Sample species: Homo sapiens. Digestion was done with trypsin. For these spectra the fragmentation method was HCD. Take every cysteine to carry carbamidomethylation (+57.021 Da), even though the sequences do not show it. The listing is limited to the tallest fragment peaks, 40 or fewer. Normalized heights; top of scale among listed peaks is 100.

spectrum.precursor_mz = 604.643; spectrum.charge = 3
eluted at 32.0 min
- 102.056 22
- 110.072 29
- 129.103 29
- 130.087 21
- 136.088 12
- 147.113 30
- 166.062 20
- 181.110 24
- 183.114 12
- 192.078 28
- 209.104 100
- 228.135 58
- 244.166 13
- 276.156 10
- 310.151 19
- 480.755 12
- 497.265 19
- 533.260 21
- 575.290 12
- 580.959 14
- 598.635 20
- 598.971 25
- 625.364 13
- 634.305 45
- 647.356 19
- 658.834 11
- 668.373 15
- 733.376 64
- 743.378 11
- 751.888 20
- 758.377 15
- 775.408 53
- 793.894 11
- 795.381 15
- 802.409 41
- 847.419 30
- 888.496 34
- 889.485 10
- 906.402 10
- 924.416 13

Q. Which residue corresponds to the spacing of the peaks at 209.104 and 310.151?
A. The peaks are 101.047 apart, matching threonine (T) with residue mass 101.048.

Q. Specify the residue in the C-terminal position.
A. K = lysine.

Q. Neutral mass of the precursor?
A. It comes to 1810.907 Da, via (m/z − 1.00728) × 3.

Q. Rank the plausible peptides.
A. AHTSVANNEIQERTNK [99%]

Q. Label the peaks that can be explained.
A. 102.06 immonium E, 110.07 immonium H, 129.10 y1-H2O, 130.09 y1-NH3, 147.11 y1, 181.11 a2, 209.10 b2, 310.15 b3, 580.96 y15+++, 598.64 p-H2O+++, 598.97 p-NH3+++, 647.36 y5, 658.83 y11++, 743.38 y13-NH3++, 751.89 y13++, 758.38 y6-NH3, 775.41 y6, 793.89 y14-NH3++, 795.38 b8, 802.41 y14++, 888.50 y7, 906.40 b9-H2O, 924.42 b9